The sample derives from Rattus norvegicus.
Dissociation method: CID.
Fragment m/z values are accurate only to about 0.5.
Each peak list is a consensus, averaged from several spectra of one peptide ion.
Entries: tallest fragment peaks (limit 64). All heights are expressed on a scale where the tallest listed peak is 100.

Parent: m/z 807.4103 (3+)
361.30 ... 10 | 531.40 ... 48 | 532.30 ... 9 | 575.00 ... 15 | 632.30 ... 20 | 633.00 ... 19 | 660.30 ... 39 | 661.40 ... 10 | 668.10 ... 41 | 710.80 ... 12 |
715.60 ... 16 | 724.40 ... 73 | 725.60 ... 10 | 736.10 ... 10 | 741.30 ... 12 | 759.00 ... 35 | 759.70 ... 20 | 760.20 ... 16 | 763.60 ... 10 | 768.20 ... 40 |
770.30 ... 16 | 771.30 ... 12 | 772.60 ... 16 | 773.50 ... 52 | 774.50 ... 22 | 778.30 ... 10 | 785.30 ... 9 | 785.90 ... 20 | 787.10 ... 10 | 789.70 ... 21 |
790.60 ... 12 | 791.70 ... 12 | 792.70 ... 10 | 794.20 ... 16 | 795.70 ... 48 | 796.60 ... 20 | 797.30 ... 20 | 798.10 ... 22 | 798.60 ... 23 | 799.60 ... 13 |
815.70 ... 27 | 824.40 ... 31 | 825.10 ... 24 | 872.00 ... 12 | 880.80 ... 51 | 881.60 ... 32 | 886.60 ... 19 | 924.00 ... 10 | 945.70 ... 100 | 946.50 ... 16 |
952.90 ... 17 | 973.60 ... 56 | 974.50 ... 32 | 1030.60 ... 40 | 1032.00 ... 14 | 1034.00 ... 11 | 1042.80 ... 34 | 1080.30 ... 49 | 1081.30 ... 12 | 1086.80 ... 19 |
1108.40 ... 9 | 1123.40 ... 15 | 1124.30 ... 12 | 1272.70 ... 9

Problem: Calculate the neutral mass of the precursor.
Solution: The m/z less the proton mass (1.00728), all multiplied by 3, is 2419.209 Da.

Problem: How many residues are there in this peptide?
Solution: 25 residues in total.

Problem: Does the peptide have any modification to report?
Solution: The answer is no.

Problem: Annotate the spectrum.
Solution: y3+ +VSR 361.30; y5+ +GL 531.40; y6+ +E 660.30; y7+ +L 773.50; y8+ +L 886.60; y9+ +S 973.60; y10+ +L 1086.80; y12+ +DA 1272.70; y14++ +HE 770.30; y21++ 1042.80; b13++ 575.00; b14++ +D 632.30; b15++ +A 668.10; b16++ +L 724.40; b17++ +S 768.20; b18++ +L 824.40; b19++ +L 880.80; b20++ +E 945.70; b22++ +GL 1030.60; b23++ +V 1080.30; b16-H2O++ 715.60; b17-H2O++ 759.00; b19-H2O++ 872.00; y5+ isotope 532.30; y6+ isotope 661.40; y7+ isotope 774.50; y9+ isotope 974.50

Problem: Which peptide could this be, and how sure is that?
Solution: AAGHGGGSSLSHEDALSLLEGLVSR (prob. 99%)

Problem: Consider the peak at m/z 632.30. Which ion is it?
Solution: The peak at m/z 632.30 belongs to b14++, i.e. the first 14 residues (AAGHGGGSSLSHED), charge 2+.

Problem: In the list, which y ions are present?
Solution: y3, y5, y6, y7, y8, y9, y10, y12, y14 and y21.